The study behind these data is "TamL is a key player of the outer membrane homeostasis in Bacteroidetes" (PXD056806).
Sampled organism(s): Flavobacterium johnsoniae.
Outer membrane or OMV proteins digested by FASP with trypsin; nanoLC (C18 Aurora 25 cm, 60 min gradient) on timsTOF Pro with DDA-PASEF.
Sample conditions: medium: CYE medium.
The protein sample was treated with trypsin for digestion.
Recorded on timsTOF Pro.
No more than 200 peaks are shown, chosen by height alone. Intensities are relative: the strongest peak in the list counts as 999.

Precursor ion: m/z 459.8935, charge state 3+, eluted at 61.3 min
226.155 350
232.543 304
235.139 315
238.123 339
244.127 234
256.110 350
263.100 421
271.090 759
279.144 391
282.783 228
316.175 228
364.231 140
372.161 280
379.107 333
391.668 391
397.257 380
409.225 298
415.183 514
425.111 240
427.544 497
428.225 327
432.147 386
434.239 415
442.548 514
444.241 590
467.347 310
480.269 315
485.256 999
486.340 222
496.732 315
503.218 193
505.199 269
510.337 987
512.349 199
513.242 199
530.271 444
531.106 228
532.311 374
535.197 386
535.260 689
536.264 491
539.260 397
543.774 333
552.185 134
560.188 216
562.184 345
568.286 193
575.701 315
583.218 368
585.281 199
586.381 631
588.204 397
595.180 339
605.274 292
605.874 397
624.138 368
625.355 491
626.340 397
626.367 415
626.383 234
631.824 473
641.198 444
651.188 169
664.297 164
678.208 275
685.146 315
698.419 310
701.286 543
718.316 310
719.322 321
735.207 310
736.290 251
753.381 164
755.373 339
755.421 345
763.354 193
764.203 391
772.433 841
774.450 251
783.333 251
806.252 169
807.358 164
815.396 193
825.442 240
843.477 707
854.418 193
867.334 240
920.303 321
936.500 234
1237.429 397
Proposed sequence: NIC(cam)M(ox)AFDLHLK
Certainty: probable, 90%
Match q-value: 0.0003
Matched peaks:
* 397.26 = y3+
* 510.34 = y4+
* 535.20 = b4+
* 625.36 = y5+
* 736.29 = b6-NH3+
* 755.42 = y6-NH3+
* 772.43 = y6+
* 825.44 = y7-H2O+
* 843.48 = y7+